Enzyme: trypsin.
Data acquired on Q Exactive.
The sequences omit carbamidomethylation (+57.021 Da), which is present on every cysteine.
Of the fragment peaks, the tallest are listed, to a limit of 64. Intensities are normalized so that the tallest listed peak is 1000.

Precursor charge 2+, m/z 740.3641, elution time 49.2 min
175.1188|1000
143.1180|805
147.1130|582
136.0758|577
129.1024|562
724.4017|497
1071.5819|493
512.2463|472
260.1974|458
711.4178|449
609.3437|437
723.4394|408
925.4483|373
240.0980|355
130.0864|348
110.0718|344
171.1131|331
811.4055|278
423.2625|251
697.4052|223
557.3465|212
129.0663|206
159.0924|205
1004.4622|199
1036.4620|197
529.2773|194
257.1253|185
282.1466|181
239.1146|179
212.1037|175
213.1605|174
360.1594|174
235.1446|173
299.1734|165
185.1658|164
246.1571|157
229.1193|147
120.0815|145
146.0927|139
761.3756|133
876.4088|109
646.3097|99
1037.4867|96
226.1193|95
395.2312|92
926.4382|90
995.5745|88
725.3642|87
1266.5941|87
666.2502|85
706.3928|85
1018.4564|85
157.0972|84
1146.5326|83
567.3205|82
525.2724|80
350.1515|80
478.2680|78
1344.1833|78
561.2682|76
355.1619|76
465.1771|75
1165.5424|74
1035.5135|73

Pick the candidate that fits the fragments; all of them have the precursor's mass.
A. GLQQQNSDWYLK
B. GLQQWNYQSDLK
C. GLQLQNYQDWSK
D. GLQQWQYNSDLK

Option A, GLQQQNSDWYLK. Matched fragment ions of the b and y series: 8 for A, 5 for B, 3 for C and 5 for D.

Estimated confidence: 0.99
Ions assigned: 143.1180: a2, 147.1130: y1, 136.0758: immonium Y, 129.1024: y1-H2O, 260.1974: y2, 609.3437: y4, 925.4483: y7, 130.0864: y1-NH3, 171.1131: b2, 811.4055: y6, 423.2625: y3, 159.0924: immonium W, 282.1466: b3-NH3, 299.1734: b3, 646.3097: y10-H2O²⁺, 465.1771: internal DWY